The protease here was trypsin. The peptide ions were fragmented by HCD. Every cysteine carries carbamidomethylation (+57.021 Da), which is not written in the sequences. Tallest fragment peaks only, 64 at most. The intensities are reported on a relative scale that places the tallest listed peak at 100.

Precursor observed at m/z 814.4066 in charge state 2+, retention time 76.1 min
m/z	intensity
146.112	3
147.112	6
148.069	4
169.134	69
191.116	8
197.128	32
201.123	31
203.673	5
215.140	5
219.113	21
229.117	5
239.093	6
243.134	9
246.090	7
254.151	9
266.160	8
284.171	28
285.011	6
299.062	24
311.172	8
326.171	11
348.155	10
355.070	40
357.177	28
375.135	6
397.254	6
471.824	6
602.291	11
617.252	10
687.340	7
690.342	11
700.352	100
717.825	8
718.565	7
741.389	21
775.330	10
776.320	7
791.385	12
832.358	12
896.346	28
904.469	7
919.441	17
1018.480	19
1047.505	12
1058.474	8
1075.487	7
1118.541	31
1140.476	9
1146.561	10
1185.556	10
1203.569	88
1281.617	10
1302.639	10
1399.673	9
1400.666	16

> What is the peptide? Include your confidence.
DIPVGGANYTNEIHK
Match confidence: secure, 99%
Alternatives: none close

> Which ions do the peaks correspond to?
147.11 is y1, 169.13 is internal PV-CO, 197.13 is internal PV, 201.12 is a2, 215.14 is internal EI-CO, 229.12 is b2, 243.13 is internal EI, 254.15 is internal PVG, 266.16 is y2-H2O, 284.17 is y2, 311.17 is internal PVGG, 326.17 is b3, 357.18 is internal NEI, 397.25 is y3, 602.29 is y11 2+, 700.35 is y13 2+, 741.39 is y6, 1018.48 is y8, 1146.56 is y10, 1185.56 is y11-H2O, 1203.57 is y11, 1302.64 is y12, 1399.67 is y13

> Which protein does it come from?
Fimbrial assembly protein (AZI87_17810, A0A161P9L3, Bdellovibrio bacteriovorus), residues 210 to 224 (not unique: other genes encoding it, 3).

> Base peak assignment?
The signal at m/z 700.352 corresponds to y13 2+, namely the last 13 residues (PVGGANYTNEIHK), charge 2+.

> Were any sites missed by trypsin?
The peptide contains none.

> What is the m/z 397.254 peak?
m/z 397.254 is assigned as y3, that is, the last 3 residues (IHK), charge 1+.